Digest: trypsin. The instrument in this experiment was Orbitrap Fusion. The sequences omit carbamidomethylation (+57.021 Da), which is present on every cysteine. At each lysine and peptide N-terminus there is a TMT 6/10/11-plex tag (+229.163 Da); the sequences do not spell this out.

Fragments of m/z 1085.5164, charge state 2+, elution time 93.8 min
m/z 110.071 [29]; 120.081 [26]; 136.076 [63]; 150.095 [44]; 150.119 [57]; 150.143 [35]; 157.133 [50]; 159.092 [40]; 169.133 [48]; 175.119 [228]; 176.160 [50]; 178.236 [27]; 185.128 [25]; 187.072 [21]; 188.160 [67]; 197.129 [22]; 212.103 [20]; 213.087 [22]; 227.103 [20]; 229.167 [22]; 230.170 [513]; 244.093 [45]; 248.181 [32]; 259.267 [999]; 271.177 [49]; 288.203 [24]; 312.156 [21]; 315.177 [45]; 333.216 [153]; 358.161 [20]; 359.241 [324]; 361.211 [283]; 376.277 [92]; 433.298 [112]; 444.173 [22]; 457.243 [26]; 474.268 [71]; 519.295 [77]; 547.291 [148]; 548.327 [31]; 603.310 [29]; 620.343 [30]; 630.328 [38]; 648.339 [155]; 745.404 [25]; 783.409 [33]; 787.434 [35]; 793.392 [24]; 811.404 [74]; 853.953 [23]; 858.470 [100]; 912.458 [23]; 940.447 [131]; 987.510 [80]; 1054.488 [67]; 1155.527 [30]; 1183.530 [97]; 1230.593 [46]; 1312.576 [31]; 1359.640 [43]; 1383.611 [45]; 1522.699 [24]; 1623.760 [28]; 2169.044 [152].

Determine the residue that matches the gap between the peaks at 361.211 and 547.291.
It works out to 186.080, which fits tryptophan (W) (residue mass 186.079).

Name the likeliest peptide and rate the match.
{"MWTYENEEAAIEDALR": 0.99}

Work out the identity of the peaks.
* 136.076 = immonium Y
* 157.133 = internal-AI-CO
* 159.092 = immonium W
* 175.119 = y1
* 185.128 = internal-AI
* 187.072 = internal-DA
* 230.170 = whole tag
* 244.093 = internal-EN
* 271.177 = y2-NH3
* 288.203 = y2
* 333.216 = a1
* 358.161 = internal-IED
* 359.241 = y3
* 361.211 = b1
* 444.173 = internal-NEEA
* 457.243 = y4-NH3
* 474.268 = y4
* 519.295 = a2
* 547.291 = b2
* 603.310 = y5
* 620.343 = a3
* 630.328 = b3-H2O
* 648.339 = b3
* 783.409 = a4
* 787.434 = y7
* 793.392 = b4-H2O
* 811.404 = b4
* 858.470 = y8
* 940.447 = b5
* 987.510 = y9
* 1054.488 = b6
* 1183.530 = b7
* 1230.593 = y11
* 1312.576 = b8
* 1359.640 = y12
* 1383.611 = b9
* 1522.699 = y13
* 1623.760 = y14

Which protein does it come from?
Leucine dehydrogenase (yqiT, P54531), residues 45 to 60.